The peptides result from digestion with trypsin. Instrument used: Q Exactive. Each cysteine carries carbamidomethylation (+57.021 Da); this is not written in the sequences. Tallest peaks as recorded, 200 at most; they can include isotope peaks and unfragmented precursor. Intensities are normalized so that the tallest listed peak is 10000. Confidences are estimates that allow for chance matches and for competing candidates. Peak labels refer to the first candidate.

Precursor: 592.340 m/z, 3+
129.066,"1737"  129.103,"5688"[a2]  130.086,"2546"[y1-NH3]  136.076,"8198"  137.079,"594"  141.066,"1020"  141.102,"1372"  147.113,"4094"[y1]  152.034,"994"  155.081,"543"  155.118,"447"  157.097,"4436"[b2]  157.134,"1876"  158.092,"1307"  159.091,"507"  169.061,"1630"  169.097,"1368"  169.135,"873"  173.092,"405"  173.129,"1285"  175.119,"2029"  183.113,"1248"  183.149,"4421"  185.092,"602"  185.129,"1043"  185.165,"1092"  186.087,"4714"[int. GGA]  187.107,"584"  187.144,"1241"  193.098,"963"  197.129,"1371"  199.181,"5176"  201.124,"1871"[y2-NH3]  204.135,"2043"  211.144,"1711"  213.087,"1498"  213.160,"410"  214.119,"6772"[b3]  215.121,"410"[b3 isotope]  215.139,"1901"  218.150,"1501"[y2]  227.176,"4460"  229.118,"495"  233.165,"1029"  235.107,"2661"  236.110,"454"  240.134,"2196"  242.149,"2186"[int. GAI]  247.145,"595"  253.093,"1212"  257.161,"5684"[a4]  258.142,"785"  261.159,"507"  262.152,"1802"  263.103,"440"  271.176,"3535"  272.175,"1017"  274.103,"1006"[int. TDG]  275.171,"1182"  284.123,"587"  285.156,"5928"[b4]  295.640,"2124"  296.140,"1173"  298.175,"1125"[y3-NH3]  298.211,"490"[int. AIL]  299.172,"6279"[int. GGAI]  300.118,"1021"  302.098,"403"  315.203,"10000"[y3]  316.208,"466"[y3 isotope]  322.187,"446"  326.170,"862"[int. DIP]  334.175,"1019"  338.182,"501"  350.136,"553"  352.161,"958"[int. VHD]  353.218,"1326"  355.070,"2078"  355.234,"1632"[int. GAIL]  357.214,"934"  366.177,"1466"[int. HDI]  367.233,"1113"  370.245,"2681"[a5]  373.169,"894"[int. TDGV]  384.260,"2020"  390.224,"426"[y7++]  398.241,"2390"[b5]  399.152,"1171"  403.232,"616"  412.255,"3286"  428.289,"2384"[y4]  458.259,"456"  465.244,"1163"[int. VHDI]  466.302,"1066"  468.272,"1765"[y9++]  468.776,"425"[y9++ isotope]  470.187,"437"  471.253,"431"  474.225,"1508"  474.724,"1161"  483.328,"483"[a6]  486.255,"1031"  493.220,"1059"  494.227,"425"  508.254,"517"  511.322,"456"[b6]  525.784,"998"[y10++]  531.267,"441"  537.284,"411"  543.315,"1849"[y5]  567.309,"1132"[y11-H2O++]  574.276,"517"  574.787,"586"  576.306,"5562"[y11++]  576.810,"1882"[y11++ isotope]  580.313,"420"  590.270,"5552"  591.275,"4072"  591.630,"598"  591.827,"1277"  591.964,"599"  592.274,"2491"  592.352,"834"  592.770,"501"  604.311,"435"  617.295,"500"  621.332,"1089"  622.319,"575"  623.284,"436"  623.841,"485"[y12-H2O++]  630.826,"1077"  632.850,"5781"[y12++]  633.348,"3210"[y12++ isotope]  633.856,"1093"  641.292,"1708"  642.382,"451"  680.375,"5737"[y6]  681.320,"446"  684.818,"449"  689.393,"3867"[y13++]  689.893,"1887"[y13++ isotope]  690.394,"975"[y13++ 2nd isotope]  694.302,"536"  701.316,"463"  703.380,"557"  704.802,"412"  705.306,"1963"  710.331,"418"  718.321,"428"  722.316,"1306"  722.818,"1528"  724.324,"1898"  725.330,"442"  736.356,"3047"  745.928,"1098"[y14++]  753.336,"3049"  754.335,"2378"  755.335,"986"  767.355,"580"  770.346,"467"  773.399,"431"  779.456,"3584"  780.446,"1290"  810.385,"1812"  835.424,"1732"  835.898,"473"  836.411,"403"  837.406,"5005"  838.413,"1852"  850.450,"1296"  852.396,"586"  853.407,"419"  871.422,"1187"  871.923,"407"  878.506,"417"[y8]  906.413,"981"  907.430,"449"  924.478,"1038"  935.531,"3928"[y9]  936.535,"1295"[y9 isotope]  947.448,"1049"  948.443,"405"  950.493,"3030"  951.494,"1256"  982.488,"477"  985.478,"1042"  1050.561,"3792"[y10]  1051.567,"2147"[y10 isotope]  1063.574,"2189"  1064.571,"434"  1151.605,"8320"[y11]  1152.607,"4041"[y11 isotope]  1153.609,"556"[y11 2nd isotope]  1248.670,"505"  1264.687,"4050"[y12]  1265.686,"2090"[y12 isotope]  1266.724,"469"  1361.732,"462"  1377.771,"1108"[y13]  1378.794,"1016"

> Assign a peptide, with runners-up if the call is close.
1) VGGAILLTDGVVHDIPAK (99%)

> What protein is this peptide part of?
Glutamine amidotransferase domain-containing protein (EHO51_06735, A0A3G8M3E9, Methylocystis rosea), residues 141 to 158; the same sequence is also encoded elsewhere (other genes: 1).

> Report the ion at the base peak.
The signal at m/z 315.203 is annotated y3: the last 3 residues (PAK), charge 1+.